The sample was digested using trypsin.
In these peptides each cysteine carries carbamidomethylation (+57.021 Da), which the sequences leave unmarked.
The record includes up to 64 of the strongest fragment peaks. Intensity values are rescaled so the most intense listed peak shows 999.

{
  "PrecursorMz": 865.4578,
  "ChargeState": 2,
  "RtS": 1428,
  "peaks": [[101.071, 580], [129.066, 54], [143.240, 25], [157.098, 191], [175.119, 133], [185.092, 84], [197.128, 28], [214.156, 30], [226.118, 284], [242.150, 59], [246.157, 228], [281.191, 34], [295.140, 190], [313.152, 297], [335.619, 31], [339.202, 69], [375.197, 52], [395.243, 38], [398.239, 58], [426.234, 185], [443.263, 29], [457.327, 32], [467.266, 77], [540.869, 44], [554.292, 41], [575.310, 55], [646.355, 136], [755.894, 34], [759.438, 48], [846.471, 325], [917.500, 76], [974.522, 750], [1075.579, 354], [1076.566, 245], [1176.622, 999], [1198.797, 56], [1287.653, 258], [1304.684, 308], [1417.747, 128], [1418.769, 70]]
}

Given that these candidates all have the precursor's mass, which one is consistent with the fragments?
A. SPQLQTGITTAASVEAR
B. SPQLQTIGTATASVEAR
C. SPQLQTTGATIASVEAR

Answer: C (SPQLQTTGATIASVEAR). Counting the matched b and y ions gives 11 for A, 11 for B and 14 for C.

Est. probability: 99%
Ions assigned: 1176.622 -> y12, 974.522 -> y10, 101.071 -> immonium Q, 1075.579 -> y11, 846.471 -> y8, 1304.684 -> y13, 313.152 -> b3, 226.118 -> internal-PQ, 1287.653 -> y13-17, 246.157 -> y2, 157.098 -> a2, 295.140 -> b3-18, 426.234 -> b4, 175.119 -> y1, 1417.747 -> y14, 185.092 -> b2, 917.500 -> y9, 339.202 -> internal-PQL, 242.150 -> internal-QL, 398.239 -> a4, 129.066 -> internal-GA, 375.197 -> y3, 554.292 -> b5, 214.156 -> internal-QL-28